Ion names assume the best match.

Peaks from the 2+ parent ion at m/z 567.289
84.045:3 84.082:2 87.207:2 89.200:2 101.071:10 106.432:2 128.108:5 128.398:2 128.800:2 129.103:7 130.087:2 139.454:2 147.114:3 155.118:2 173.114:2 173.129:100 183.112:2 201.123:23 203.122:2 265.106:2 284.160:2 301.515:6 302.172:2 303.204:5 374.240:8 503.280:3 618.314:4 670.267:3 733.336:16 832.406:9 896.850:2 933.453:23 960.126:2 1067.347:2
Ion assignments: 147.114 -> y1+ +K | 303.204 -> y3+ +GV | 374.240 -> y4+ +A | 503.280 -> y5+ +E | 618.314 -> y6+ +D | 733.336 -> y7+ +D | 832.406 -> y8+ +V | 933.453 -> y9+ +T | 201.123 -> b2+ +TV | 302.172 -> b3+ +T | 129.103 -> y1-H2O+ | 130.087 -> y1-NH3+ | 183.112 -> b2-H2O+ | 284.160 -> b3-H2O+ | 173.129 -> a2+ | 84.045 -> imm(E-H2O) | 84.082 -> imm(K-NH3)
Proposed sequence: TVTVDDEAGVK
Posterior probability: 99%
Modified residues: none; Calculated monoisotopic mass: 1132.5612 Da; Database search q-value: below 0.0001; Observed mass: 1132.563 Da; Order taken from the database: T1-V2, G9-V10

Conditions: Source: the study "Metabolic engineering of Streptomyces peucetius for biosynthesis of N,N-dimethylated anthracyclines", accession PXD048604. Sample from Streptomyces peucetius subsp. caesius. The proteins underwent trypsin digestion. The peptide ions were fragmented by HCD; the mass spectrometer was Q Exactive HF.